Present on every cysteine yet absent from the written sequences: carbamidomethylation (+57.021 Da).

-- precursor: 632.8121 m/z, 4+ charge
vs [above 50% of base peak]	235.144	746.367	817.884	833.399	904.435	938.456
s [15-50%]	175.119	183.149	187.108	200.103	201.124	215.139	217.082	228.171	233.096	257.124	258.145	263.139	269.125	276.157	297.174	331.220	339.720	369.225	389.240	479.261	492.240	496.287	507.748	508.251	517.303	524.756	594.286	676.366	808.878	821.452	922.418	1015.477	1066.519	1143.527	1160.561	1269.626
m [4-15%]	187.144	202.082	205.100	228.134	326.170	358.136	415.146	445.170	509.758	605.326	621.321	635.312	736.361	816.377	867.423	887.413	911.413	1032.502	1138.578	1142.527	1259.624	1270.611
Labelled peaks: 200.103: int(AQ), 202.082: int(SN), 205.100: int(TM-CO), 217.082: int(DT), 228.134: int(VGA), 228.171: b2, 233.096: int(TM), 257.124: int(GAQ), 258.145: y2-H2O, 269.125: int(PGN), 276.157: y2, 297.174: b6²⁺, 326.170: int(PLD), 358.136: int(NDQ), 389.240: y3, 445.170: int(SNDQ), 479.261: b5-NH3, 496.287: b5, 507.748: y9-H2O²⁺, 508.251: y9-H2O²⁺ 13C, 517.303: y4, 594.286: int(PGNPLD), 635.312: b12²⁺, 746.367: y6, 816.377: y7-NH3, 821.452: b8, 833.399: y7, 887.413: y8-NH3, 904.435: y8, 1015.477: y9-NH3, 1032.502: y9, 1138.578: b11, 1142.527: y11-H2O, 1143.527: y11-NH3, 1160.561: y11, 1259.624: y12, 1269.626: b12
Candidate sequences:
* VKPGNPLDTDTMVGAQASNDQLEK: 0.99
Calculated mass: 2527.2224 Da; Explained intensity: 58%; Backbone bonds with an ion: 14 of 23; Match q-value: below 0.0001; Protein's organism: Myxococcus xanthus

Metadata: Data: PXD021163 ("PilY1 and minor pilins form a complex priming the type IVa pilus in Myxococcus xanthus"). The biological material was derived from Myxococcus xanthus DK 1622. Recorded for this sample: strain: DK1622 derivative. Protein cleavage by trypsin. The mass spectrometer used for acquisition was Q Exactive.